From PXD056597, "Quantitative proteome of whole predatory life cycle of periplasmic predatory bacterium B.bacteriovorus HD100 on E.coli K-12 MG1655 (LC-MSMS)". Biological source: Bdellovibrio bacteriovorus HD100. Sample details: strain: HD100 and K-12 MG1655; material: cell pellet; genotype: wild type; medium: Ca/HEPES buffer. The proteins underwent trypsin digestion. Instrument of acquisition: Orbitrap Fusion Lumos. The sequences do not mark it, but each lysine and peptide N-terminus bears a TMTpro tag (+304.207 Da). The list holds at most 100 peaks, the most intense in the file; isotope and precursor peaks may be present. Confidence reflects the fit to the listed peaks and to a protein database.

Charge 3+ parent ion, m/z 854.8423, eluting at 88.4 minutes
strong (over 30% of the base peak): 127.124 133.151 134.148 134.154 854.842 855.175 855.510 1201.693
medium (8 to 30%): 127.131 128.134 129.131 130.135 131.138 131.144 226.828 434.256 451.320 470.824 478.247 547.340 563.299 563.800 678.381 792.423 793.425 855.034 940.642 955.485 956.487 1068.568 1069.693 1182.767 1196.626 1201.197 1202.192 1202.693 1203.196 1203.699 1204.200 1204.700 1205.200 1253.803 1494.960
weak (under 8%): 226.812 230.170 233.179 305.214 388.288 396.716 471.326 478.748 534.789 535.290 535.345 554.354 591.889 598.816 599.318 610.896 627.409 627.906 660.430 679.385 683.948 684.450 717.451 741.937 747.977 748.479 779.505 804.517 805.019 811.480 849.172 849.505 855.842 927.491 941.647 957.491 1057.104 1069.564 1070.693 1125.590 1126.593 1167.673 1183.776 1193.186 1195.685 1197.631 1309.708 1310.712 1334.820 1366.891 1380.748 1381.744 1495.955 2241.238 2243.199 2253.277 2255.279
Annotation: [(451.320, "y1"), (940.642, "y3"), (470.824, "y3++"), (1069.693, "y4"), (535.345, "y4++"), (1182.767, "y5"), (591.889, "y5++"), (1253.803, "y6"), (627.409, "y6++"), (1366.891, "y7"), (683.948, "y7++"), (1494.960, "y9"), (747.977, "y9++"), (804.517, "y10++"), (434.256, "b1"), (547.340, "b2"), (678.381, "b3"), (792.423, "b4"), (955.485, "b5"), (1068.568, "b6"), (1125.590, "b7"), (1196.626, "b8"), (1309.708, "b9"), (1380.748, "b10"), (927.491, "a5"), (849.172, "precursor-NH3+++"), (854.842, "precursor+++"), (305.214, "cleaved tag"), (127.124, "reporter ion"), (127.131, "reporter ion"), (128.134, "reporter ion"), (129.131, "reporter ion"), (130.135, "reporter ion"), (131.138, "reporter ion"), (131.144, "reporter ion"), (133.151, "reporter ion"), (134.148, "reporter ion"), (134.154, "reporter ion"), (471.326, "y3++ iso1"), (627.906, "y6++ iso1"), (679.385, "b3 iso1"), (684.450, "y7++ iso1"), (748.479, "y9++ iso1"), (793.425, "b4 iso1"), (805.019, "y10++ iso1"), (849.505, "precursor-NH3+++ iso1"), (855.175, "precursor+++ iso1"), (855.510, "precursor+++ iso2"), (855.842, "precursor+++ iso3"), (941.647, "y3 iso1"), (956.487, "b5 iso1"), (957.491, "b5 iso2"), (1069.564, "b6 iso1"), (1070.693, "y4 iso1"), (1126.593, "b7 iso1"), (1183.776, "y5 iso1"), (1197.631, "b8 iso1"), (1310.712, "b9 iso1"), (1381.744, "b10 iso1"), (1495.955, "y9 iso1")]
Peptide matches:
1) EIMNYIGALALEGKK 99%
Modifications: only the fixed ones; Explained intensity: 72%; Backbone bonds with an ion: 13 of 14; Measured neutral mass: 2561.505 Da; Order taken from the database: G13-K14